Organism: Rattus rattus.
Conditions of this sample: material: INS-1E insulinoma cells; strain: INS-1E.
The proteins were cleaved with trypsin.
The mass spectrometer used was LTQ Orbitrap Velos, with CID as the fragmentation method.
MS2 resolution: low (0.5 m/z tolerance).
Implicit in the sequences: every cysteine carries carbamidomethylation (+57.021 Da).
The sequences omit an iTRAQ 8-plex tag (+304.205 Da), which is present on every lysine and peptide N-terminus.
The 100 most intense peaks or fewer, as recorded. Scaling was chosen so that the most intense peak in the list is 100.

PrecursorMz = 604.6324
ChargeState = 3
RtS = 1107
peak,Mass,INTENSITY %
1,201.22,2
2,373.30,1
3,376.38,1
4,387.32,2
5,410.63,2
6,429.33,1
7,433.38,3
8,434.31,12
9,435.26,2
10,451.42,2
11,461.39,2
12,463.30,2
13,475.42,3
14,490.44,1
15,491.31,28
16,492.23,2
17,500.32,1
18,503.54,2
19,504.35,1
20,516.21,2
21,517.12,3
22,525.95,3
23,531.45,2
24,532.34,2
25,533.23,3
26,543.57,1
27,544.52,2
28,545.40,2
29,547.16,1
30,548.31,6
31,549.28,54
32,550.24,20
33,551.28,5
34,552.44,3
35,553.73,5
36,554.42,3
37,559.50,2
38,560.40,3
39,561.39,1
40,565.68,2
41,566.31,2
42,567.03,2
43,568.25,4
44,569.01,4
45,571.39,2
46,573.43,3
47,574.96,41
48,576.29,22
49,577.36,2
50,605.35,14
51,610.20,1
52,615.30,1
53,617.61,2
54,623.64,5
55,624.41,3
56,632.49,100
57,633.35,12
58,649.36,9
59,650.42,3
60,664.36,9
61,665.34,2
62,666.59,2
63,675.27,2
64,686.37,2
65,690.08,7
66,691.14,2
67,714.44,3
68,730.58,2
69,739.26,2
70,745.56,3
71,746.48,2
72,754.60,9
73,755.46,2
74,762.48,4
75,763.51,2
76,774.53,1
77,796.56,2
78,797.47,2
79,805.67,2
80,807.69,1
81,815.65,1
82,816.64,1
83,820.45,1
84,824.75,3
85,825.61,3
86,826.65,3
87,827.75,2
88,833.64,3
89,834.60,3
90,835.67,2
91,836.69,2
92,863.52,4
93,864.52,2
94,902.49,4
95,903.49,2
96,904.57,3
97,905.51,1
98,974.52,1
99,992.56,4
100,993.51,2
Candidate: EDDRETLVSQCR [confident]
PTMs: only the fixed ones
Monoisotopic mass: 1810.8786 Da
Precursor error: -1.8 ppm
Bond coverage: 8 of 11
Precursor neutral mass: 1810.875 Da
Order not shown by the fragments: S9-R12
Fragment assignments:
| m/z | ion |
|---|---|
| 550.24 | y4 |
| 649.36 | y5 |
| 762.48 | y6 |
| 863.52 | y7 |
| 992.56 | y8 |
| 574.96 | y9 2+ |
| 632.49 | y10 2+ |
| 434.31 | b1 |
| 549.28 | b2 |
| 664.36 | b3 |
| 525.95 | b6 2+ |
| 533.23 | y4-NH3 |
| 435.26 | b1 iso1 |
| 551.28 | y4 iso1 |
| 650.42 | y5 iso1 |
| 665.34 | b3 iso1 |
| 763.51 | y6 iso1 |
| 864.52 | y7 iso1 |
| 993.51 | y8 iso1 |